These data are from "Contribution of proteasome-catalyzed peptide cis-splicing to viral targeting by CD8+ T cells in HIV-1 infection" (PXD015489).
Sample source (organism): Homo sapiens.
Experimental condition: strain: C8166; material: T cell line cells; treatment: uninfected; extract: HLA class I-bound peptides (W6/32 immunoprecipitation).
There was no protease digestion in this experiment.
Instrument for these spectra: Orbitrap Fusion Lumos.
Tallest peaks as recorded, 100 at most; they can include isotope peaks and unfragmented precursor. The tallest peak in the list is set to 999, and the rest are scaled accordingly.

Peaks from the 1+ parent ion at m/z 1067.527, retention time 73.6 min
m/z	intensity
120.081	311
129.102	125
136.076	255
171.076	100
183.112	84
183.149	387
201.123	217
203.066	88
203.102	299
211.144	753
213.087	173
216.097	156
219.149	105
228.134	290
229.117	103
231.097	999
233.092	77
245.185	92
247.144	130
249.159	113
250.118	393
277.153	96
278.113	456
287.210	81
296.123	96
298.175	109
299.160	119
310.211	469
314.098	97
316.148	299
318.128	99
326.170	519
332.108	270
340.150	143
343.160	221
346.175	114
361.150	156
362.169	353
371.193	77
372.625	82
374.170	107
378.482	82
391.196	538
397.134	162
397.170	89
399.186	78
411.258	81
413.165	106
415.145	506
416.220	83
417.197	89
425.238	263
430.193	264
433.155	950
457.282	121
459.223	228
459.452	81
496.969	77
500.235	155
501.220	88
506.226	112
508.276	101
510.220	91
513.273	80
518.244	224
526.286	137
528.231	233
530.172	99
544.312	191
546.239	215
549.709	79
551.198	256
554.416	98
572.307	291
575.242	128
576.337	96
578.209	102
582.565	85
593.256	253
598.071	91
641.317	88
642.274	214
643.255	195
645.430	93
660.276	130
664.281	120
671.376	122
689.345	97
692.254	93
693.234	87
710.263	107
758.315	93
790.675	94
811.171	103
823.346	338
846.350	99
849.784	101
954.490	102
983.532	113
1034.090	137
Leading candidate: TESDINYLL 99%
Formula: C47H74N10O18; Share of listed intensity explained: 35%; Cleavages seen: 6 of 8; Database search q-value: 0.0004; Source protein: Angiotensin-converting enzyme (ACE, P12821); Location: 447-455; Organism: Homo sapiens
Annotation:
136.076: Imm-Y
203.102: a2
231.097: b2
245.185: y2
314.098: int ESD-H2O
316.148: int SDI
318.128: b3
332.108: int ESD
343.160: int DIN
391.196: int INY
415.145: b4-H2O
430.193: int SDIN
433.155: b4
506.226: int DINY
518.244: a5
528.231: b5-H2O
546.239: b5
642.274: b6-H2O
643.255: b6-NH3
660.276: b6
823.346: b7